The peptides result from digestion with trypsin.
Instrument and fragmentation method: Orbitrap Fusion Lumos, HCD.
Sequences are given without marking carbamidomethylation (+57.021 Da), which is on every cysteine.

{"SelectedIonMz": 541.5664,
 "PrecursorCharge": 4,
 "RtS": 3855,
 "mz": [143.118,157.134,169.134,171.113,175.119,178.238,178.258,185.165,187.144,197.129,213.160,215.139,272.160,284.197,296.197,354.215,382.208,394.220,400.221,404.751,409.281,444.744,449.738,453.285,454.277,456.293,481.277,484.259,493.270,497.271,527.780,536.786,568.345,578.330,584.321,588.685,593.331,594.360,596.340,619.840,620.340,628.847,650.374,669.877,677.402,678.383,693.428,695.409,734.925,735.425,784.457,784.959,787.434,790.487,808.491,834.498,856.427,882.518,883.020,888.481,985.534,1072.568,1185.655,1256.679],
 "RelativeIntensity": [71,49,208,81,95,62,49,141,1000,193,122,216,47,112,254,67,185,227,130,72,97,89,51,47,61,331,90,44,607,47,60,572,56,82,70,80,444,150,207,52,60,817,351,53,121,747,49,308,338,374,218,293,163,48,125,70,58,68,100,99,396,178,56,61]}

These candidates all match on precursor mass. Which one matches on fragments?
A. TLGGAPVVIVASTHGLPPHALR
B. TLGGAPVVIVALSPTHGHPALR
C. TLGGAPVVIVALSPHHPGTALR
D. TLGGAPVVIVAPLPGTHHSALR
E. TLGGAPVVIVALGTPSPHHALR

B (TLGGAPVVIVALSPTHGHPALR).

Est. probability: 99%
Ion assignments: {"internal-LG-CO": 143.118, "internal-LG": 171.113, "y1": 175.119, "internal-VI-CO": 185.165, "a2": 187.144, "b2-H2O": 197.129, "internal-VI": 213.160, "b2": 215.139, "b3": 272.160, "internal-IVA": 284.197, "internal-PVV": 296.197, "b5-H2O": 382.208, "y7 2+": 394.220, "b5": 400.221, "internal-PVVI": 409.281, "y8 2+": 444.744, "y4": 456.293, "y9 2+": 493.270, "b6": 497.271, "y10-H2O 2+": 527.780, "y10 2+": 536.786, "a7": 568.345, "b7-H2O": 578.330, "y11-H2O 2+": 584.321, "y17 3+": 588.685, "y11 2+": 593.331, "b7": 596.340, "y12-H2O 2+": 619.840, "y12-NH3 2+": 620.340, "y12 2+": 628.847, "y6": 650.374, "b8-H2O": 677.402, "y13 2+": 678.383, "b8": 695.409, "y14 2+": 734.925, "y14 2+ isotope": 735.425, "y15 2+": 784.457, "y15 2+ isotope": 784.959, "y7": 787.434, "b9-H2O": 790.487, "b9": 808.491, "y17 2+": 882.518, "y17 2+ isotope": 883.020, "y8": 888.481, "y9": 985.534, "y10": 1072.568, "y11": 1185.655, "y12": 1256.679}